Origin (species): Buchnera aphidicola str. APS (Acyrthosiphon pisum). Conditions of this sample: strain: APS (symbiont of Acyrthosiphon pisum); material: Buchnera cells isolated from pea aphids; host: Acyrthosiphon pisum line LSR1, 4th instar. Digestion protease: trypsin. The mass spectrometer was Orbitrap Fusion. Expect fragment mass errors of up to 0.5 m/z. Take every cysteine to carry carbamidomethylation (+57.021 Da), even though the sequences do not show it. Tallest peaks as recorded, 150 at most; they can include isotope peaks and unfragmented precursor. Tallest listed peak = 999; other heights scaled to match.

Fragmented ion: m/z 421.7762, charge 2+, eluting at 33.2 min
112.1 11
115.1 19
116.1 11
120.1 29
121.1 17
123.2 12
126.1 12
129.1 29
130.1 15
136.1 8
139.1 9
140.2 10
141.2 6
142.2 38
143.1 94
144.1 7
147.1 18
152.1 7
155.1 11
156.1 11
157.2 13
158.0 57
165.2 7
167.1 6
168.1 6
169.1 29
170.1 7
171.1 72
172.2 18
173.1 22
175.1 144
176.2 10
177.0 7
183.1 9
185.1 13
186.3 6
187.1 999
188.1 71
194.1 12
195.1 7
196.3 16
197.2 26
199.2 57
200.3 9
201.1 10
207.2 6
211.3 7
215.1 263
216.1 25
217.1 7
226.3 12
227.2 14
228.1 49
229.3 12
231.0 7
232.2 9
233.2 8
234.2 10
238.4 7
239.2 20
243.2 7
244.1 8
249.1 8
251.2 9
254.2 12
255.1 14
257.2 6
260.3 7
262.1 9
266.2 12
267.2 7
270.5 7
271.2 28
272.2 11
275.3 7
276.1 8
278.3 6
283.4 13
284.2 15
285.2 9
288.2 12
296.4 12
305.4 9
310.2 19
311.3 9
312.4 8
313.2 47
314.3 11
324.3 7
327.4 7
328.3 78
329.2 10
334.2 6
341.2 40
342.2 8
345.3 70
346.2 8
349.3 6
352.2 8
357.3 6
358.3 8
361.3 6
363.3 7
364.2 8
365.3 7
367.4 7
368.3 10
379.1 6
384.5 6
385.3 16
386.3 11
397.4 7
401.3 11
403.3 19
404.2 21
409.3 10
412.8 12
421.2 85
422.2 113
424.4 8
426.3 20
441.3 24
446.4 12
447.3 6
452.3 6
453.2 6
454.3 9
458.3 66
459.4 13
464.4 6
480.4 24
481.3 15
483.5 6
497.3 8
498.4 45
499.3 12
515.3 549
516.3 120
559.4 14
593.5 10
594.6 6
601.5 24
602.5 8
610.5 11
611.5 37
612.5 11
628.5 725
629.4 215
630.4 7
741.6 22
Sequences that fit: {"TLIGLGLR": "toss-up, 50%", "TLLGLGLR": "toss-up, 50%"}
Annotation, taking the likeliest candidate: 158.0 -> y1-NH3; 175.1 -> y1; 187.1 -> a2; 197.2 -> b2-H2O; 215.1 -> b2; 271.2 -> y2-NH3; 345.3 -> y3; 441.3 -> y4-NH3; 458.3 -> y4; 459.4 -> y4 13C; 480.4 -> b5-H2O; 515.3 -> y5; 516.3 -> y5 13C; 611.5 -> y6-NH3; 612.5 -> y6-NH3 13C; 628.5 -> y6; 629.4 -> y6 13C; 741.6 -> y7